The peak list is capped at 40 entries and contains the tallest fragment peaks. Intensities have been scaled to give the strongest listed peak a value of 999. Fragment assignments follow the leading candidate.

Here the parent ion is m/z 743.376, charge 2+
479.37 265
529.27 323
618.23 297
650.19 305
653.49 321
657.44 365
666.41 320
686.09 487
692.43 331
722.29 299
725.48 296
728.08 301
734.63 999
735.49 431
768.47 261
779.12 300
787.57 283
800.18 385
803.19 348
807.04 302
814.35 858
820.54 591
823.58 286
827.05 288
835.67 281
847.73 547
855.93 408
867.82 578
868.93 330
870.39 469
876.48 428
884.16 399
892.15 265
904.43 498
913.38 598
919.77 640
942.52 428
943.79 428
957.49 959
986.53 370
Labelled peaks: 479.37 [y7++ or b8++] | 529.27 [b5 or y4] | 666.41 [b6] | 686.09 [y11++] | 692.43 [y5] | 734.63 [precursor-H2O++] | 820.54 [y6] | 957.49 [y7]
Likeliest peptide: DAENVHQYLLQR
Match confidence: 99%
Chemical formula: C64H100N20O21 | Monoisotopic mass: 1484.7372 Da | Protein match: Puromycin-sensitive aminopeptidase isoform X1 (NPEPPS, A0A6J0T2U7) | Residues: 1063-1074 | Organism: Pogona vitticeps

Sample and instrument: In terms of species, the sample is from Pogona vitticeps. Digestion: trypsin. What were the spectra measured on? Orbitrap Fusion Lumos. Fragment m/z values are accurate only to about 0.5.